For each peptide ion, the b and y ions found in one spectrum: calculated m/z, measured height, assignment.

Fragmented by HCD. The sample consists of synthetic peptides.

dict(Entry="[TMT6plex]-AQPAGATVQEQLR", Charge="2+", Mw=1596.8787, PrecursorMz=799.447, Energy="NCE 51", peakList={175.1190: (45, "y1"), 288.2030: (9, "y2"), 301.2073: (100, "b1"), 416.2616: (12, "y3"), 429.2659: (69, "b2"), 526.3187: (3, "b3"), 545.3042: (4, "y4"), 597.3558: (11, "b4"), 654.3773: (18, "b5"), 673.3628: (2, "y5"), 725.4144: (13, "b6"), 772.4312: (2, "y6"), 826.4620: (7, "b7"), 873.4789: (1, "y7"), 944.5160: (1, "y8"), 1001.5374: (2, "y9"), 1072.5746: (2, "y10"), 1169.6273: (2, "y11")})

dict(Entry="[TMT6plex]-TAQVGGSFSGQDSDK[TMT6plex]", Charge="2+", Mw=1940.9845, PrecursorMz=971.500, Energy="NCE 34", peakList={331.2179: (29, "b1"), 376.2757: (100, "y1"), 402.2550: (31, "b2"), 491.3027: (9, "y2"), 530.3136: (67, "b3"), 578.3347: (56, "y3"), 629.3820: (34, "b4"), 686.4034: (12, "b5"), 693.3616: (10, "y4"), 743.4249: (7, "b6"), 821.4202: (3, "y5"), 830.4570: (10, "b7"), 878.4417: (11, "y6"), 965.4737: (13, "y7"), 977.5254: (7, "b8"), 1064.5574: (5, "b9"), 1112.5421: (5, "y8"), 1121.5789: (2, "b10"), 1199.5742: (4, "y9"), 1249.6375: (2, "b11"), 1256.5956: (4, "y10"), 1313.6171: (18, "y11"), 1364.6644: (10, "b12"), 1412.6855: (6, "y12"), 1566.7234: (4, "b14"), 1611.7812: (1, "y14")})

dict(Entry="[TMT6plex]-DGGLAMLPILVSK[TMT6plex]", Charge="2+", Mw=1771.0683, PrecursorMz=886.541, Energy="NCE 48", peakList={345.1971: (20, "b1"), 376.2757: (14, "y1"), 402.2186: (12, "b2"), 459.2401: (48, "b3"), 463.3078: (21, "y2"), 562.3762: (10, "y3"), 572.3242: (77, "b4"), 643.3613: (100, "b5"), 675.4603: (7, "y4"), 774.4017: (45, "b6"), 788.5443: (1, "y5"), 885.5970: (4, "y6"), 887.4858: (15, "b7"), 984.5386: (2, "b8"), 1097.6227: (1, "b9")})

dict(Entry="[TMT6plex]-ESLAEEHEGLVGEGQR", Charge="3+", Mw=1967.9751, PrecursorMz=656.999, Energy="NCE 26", peakList={360.1990: (11, "y3"), 513.2587: (67, "b7^2"), 541.2729: (33, "y10^2"), 546.2631: (44, "y5"), 577.7800: (100, "b8^2"), 605.7942: (22, "y11^2"), 606.2907: (67, "b9^2"), 630.3660: (11, "b4"), 645.3315: (44, "y6"), 662.8328: (56, "b10^2"), 712.3669: (33, "b11^2"), 758.4155: (11, "y7"), 759.4086: (44, "b5"), 805.3990: (22, "b13^2"), 805.8921: (11, "y15^2"), 815.4370: (78, "y8"), 888.4512: (56, "b6"), 944.4796: (44, "y9")})